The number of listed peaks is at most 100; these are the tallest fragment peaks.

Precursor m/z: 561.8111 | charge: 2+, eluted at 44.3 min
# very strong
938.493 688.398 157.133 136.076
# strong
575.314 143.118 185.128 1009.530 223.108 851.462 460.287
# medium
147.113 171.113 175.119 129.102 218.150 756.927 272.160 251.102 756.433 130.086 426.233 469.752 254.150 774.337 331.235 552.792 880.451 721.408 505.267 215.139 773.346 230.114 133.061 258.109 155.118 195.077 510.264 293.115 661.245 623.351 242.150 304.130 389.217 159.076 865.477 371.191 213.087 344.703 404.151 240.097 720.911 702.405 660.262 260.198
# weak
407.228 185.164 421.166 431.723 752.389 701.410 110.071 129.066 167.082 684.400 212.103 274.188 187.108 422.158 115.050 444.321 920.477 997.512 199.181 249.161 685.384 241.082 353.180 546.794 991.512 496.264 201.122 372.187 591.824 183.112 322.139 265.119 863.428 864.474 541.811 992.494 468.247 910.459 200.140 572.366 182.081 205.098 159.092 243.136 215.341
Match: LASYLDK(cm)VR (75%); or something else (25%)
Precursor neutral mass: 1121.608 Da
Fragment matches:
* 175.119 = y1
* 274.188 = y2
* 460.287 = y3
* 575.314 = y4
* 688.398 = y5
* 344.703 = y5++
* 851.462 = y6
* 426.233 = y6++
* 938.493 = y7
* 469.752 = y7++
* 1009.530 = y8
* 505.267 = y8++
* 185.128 = b2
* 272.160 = b3
* 920.477 = y7-H2O
* 991.512 = y8-H2O
* 496.264 = y8-H2O++
* 254.150 = b3-H2O
* 157.133 = a2
* 159.076 = internal-AS
* 223.108 = internal-SY-CO
* 251.102 = internal-SY
* 304.130 = internal-ASY-H2O
* 322.139 = internal-ASY
* 136.076 = immonium Y

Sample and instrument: Sampled organism(s): Homo sapiens. The sample: material: laser-microdissected kidney biopsy tissue (FFPE); clinical group: idiopathic nephrotic syndrome. Proteins were subjected to digestion with trypsin. Acquired on Orbitrap Exploris 480 with HCD.